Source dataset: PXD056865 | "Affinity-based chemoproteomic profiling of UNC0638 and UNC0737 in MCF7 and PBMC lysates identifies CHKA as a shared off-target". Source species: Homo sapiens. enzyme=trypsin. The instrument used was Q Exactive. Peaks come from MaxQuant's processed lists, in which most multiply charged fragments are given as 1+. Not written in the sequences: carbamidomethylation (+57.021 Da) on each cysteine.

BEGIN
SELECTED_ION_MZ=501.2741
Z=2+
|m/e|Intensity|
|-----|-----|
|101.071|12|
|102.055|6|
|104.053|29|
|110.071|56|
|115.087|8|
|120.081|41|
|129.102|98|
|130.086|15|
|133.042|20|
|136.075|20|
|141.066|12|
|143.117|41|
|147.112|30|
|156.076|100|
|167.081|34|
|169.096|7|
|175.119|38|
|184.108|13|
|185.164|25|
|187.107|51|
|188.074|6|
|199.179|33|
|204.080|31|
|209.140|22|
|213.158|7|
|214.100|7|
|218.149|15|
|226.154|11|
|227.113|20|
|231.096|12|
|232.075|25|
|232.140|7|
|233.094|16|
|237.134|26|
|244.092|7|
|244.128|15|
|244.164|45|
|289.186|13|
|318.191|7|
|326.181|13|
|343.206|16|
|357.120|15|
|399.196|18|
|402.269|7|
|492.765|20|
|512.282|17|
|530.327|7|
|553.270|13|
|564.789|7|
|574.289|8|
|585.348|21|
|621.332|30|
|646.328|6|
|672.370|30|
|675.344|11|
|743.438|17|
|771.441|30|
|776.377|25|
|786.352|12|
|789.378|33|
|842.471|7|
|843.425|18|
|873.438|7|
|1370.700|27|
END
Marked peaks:
  110.071 H immonium
  120.081 F immonium
  156.076 y1
  227.113 y2
  244.128 b2
  399.196 y4
  512.282 y5
  873.438 y8
Candidates:
1. KDFVLTAAH (0.99)
Modifications: none
Elemental formula: C46H72N12O13
Precursor error: -0.5 ppm
Bonds covered: 6 of 8
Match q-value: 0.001
From protein: Granzyme H (GZMH, P20718)
Protein positions: 56-64
Taxon: Homo sapiens
Measured neutral mass: 1000.534 Da
Termini: one end was not made by the enzyme
Order taken from the database: F3-V4, T6-A7